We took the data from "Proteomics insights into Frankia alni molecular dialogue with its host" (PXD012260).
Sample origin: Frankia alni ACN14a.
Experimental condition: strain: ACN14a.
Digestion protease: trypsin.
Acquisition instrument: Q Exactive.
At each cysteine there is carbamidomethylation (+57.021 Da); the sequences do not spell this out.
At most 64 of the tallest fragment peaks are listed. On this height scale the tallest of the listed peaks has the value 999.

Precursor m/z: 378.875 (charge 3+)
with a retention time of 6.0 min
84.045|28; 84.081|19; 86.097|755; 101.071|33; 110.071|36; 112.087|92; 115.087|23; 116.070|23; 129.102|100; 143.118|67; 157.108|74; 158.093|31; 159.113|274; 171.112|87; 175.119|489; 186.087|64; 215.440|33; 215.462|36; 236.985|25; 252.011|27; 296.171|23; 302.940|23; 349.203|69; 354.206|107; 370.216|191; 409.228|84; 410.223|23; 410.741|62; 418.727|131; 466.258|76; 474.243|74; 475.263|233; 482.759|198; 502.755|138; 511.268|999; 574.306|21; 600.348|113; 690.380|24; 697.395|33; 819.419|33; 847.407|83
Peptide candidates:
1) LGQEAARPHR (99%)
Elemental formula: C47H79N19O14 | Theoretical neutral mass: 1133.6054 Da | Bond coverage: 6 of 9 | Protein match: Energy-dependent translational throttle protein EttA (ettA, Q0RPN7)
Peak labels:
84.045|28 Imm-E-H2O; 84.081|19 ?; 86.097|755 Imm-L/I; 101.071|33 Imm-Q; 110.071|36 Imm-H; 112.087|92 Imm-R-NH3; 115.087|23 ?; 116.070|23 ?; 129.102|100 ?; 143.118|67 a2; 157.108|74 y1-H2O; 158.093|31 y1-NH3; 159.113|274 ?; 171.112|87 b2; 175.119|489 y1; 186.087|64 int(GQ); 215.440|33 ?; 215.462|36 ?; 236.985|25 ?; 252.011|27 ?; 296.171|23 ?; 302.940|23 ?; 349.203|69 ?; 354.206|107 y6^2; 370.216|191 ?; 409.228|84 y3; 410.223|23 ?; 410.741|62 ?; 418.727|131 y7^2; 466.258|76 ?; 474.243|74 y8-NH3^2; 475.263|233 ?; 482.759|198 y8^2; 502.755|138 y9-NH3^2; 511.268|999 y9^2; 574.306|21 ?; 600.348|113 ?; 690.380|24 y6-NH3; 697.395|33 ?; 819.419|33 y7-NH3; 847.407|83 ?